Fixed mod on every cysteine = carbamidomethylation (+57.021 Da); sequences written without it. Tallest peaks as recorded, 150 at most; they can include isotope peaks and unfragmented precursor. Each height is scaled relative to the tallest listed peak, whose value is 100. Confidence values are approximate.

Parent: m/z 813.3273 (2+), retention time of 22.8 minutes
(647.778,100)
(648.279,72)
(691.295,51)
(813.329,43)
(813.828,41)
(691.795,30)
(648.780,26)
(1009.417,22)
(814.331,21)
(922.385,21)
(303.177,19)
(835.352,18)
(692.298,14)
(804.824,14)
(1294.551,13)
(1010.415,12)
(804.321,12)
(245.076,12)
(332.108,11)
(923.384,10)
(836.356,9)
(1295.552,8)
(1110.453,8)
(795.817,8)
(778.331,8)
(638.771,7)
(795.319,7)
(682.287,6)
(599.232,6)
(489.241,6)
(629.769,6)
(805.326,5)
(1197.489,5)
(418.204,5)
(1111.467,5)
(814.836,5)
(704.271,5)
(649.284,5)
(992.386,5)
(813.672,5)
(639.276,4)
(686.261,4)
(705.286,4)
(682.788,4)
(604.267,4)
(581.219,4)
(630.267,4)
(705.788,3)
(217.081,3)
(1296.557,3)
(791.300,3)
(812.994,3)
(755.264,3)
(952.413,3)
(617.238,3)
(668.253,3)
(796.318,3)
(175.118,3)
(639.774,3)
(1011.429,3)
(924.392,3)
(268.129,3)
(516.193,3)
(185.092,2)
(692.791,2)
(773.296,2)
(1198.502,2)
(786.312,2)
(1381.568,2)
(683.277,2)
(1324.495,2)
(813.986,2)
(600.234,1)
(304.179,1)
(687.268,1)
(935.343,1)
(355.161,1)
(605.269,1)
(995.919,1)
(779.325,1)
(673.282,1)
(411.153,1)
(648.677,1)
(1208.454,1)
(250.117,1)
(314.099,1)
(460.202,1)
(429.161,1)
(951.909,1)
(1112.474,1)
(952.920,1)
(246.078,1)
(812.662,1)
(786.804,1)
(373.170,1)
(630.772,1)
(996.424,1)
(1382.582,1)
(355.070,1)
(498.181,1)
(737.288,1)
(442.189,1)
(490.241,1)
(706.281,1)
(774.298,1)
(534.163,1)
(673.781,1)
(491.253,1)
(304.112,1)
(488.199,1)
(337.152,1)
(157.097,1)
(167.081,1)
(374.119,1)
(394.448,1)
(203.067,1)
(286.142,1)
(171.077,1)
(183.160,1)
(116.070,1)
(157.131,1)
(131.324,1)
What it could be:
* DESPSTSSGSSDADQR	very high
Modifications: none
Formula: C60H96N20O33
Monoisotopic mass: 1624.6449 Da
Bonds covered: 14 of 15
Precursor neutral mass: 1624.640 Da
Residues the ladder does not order: D1-E2
Explained peaks: y1 175.12, y2 303.18, y3 418.20, y4 489.24, y5 604.27, y6 691.30, y7 778.33, y8 835.35, y9 922.39, y10 1009.42, y11 1110.45, y12 1197.49, y13 1294.55, y13^2 647.78, y14 1381.57, b2 245.08, b3 332.11, b4 429.16, b5 516.19, b6 617.24, b7 704.27, b8 791.30, b13 1208.45, y6-18 673.28, y10-17 992.39, y13-18^2 638.77, y14-18^2 682.29, b3-18 314.10, b4-18 411.15, b5-18 498.18, b6-18 599.23, b7-18 686.26, b8-18 773.30, a2 217.08, a3 304.11, a5 488.20, precursor-18^2 804.32, precursor^2 813.33, int. SP-28 157.10, int. SP-18 167.08, int. SP 185.09, int. SD 203.07, int. SPST 373.17, int. PSTSS 460.20, b2+i 246.08, y2+i 304.18, y4+i 490.24, b6-18+i 600.23, y5+i 605.27, y13-18^2+i 639.28, y13-18^2+2i 639.77, y13^2+i 648.28, y13^2+2i 648.78, y13^2+3i 649.28, y14-18^2+i 682.79, b7-18+i 687.27, y6+i 692.30, b8-18+i 774.30, precursor-18^2+i 804.82, precursor-18^2+2i 805.33, precursor^2+i 813.83, precursor^2+2i 814.33, precursor^2+3i 814.84, y8+i 836.36, y9+i 923.38, y9+2i 924.39, y10+i 1010.42, y12+i 1198.50, y13+i 1295.55, y13+2i 1296.56, y14+i 1382.58

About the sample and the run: Sample: Homo sapiens. Note that fragmentation was by HCD.